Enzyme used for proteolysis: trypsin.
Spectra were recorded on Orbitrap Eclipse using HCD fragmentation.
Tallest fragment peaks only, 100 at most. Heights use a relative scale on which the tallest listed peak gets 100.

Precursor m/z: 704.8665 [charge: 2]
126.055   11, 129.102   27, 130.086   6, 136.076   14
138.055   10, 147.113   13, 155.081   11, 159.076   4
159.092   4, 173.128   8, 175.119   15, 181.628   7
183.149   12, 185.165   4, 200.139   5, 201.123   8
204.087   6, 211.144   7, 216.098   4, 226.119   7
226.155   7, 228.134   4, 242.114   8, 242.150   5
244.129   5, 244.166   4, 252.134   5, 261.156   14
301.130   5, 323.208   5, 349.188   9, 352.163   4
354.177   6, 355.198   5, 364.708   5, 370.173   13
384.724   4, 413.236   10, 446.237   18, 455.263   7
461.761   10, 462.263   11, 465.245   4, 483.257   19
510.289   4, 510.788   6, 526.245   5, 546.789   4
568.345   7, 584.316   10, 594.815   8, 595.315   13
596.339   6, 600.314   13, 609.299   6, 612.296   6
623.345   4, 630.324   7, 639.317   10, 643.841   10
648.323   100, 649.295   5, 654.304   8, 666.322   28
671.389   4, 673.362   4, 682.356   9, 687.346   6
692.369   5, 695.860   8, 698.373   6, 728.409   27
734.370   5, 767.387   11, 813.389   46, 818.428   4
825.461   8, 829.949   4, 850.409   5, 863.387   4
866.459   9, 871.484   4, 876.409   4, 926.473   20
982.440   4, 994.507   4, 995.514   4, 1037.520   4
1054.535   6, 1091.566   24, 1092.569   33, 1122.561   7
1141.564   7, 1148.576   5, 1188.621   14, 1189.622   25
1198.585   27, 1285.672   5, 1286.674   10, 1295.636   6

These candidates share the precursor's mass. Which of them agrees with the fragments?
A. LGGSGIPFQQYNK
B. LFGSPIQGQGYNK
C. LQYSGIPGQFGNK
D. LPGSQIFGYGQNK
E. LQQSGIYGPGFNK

Answer D: LPGSQIFGYGQNK. Matches (b and y ions) = 6 for A, 8 for B, 8 for C, 17 for D and 7 for E.

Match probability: 0.99
Labelled peaks: 129.10 is y1-H2O, 130.09 is y1-NH3, 136.08 is imm Y, 147.11 is y1, 183.15 is a2, 211.14 is b2, 242.11 is internal PGS, 244.13 is y2-NH3, 261.16 is y2, 355.20 is b4, 370.17 is internal PGSQ, 446.24 is y4, 455.26 is a5, 465.25 is b5-H2O, 483.26 is b5, 568.35 is a6, 596.34 is b6, 609.30 is y5, 630.32 is internal PGSQIF, 639.32 is y12-H2O 2+, 648.32 is y12 2+, 649.30 is y6-NH3, 666.32 is y6, 695.86 is precursor-H2O 2+, 813.39 is y7, 926.47 is y8, 1054.54 is y9, 1141.56 is y10, 1148.58 is b11, 1198.59 is y11, 1295.64 is y12